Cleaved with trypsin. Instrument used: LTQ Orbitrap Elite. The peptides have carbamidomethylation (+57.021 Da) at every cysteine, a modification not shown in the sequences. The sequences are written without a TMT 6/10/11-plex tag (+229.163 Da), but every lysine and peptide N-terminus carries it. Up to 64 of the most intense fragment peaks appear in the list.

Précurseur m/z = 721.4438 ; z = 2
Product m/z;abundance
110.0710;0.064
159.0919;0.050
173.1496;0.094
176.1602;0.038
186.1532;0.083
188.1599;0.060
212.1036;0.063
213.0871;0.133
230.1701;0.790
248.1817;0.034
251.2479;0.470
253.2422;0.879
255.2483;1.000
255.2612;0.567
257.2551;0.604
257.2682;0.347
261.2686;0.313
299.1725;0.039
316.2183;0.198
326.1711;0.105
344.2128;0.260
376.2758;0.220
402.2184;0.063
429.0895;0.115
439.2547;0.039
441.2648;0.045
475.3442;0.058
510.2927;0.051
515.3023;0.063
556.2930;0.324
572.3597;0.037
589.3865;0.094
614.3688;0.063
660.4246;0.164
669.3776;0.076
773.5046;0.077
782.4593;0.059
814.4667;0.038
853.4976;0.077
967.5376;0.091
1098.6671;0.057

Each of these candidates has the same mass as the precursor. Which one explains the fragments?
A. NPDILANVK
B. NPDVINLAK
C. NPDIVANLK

The answer is A.

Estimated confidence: confident
Assigned peaks: tag ion 230.1701 | LAN internal 299.1725 | a1 316.2183 | PDI internal 326.1711 | b1 344.2128 | y1 376.2758 | PDIL internal 439.2547 | b2 441.2648 | y2 475.3442 | PDILA internal 510.2927 | b3 556.2930 | y3-NH3 572.3597 | y3 589.3865 | y4 660.4246 | b4 669.3776 | y5 773.5046 | b5 782.4593 | b6 853.4976 | b7 967.5376 | y8 1098.6671